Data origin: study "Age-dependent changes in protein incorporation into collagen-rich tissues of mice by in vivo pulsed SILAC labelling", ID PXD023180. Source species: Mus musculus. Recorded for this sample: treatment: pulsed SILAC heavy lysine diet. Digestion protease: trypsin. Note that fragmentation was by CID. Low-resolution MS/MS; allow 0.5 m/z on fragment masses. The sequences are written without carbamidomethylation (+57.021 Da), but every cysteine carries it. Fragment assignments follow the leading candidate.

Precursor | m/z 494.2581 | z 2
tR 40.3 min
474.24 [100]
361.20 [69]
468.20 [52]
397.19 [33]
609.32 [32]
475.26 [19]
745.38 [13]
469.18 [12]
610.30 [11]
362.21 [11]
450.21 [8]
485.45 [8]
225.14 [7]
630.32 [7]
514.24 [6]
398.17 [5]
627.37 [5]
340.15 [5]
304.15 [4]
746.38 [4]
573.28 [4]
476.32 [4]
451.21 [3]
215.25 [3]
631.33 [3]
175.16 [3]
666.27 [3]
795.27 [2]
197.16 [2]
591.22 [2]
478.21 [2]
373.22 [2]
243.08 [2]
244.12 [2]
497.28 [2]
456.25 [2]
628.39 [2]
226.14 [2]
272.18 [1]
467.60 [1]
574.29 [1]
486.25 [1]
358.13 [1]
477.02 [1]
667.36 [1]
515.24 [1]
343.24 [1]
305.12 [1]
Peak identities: 175.16 (y1), 215.25 (a2), 225.14 (b2-H2O), 304.15 (y2), 340.15 (b3-H2O), 361.20 (y3), 362.21 (y3 M+1), 373.22 (y7++), 397.19 (b4-H2O), 474.24 (y4), 475.26 (y4 M+1), 485.45 (precursor-H2O++), 514.24 (b5), 515.24 (b5 M+1), 573.28 (y5), 574.29 (y5 M+1), 609.32 (b6-H2O), 627.37 (b6), 628.39 (b6 M+1), 630.32 (y6), 631.33 (y6 M+1), 666.27 (b7-H2O), 745.38 (y7), 746.38 (y7 M+1)
Peptide matches: {"Q(+0.98)LDGVLGER": 0.95}
Modified residues: deamidation on Q1
Molecular formula: C41H70N12O16
Share of listed intensity explained: 74%
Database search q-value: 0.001
Source protein: Keratin, type II cytoskeletal 5 (Krt5, Q922U2)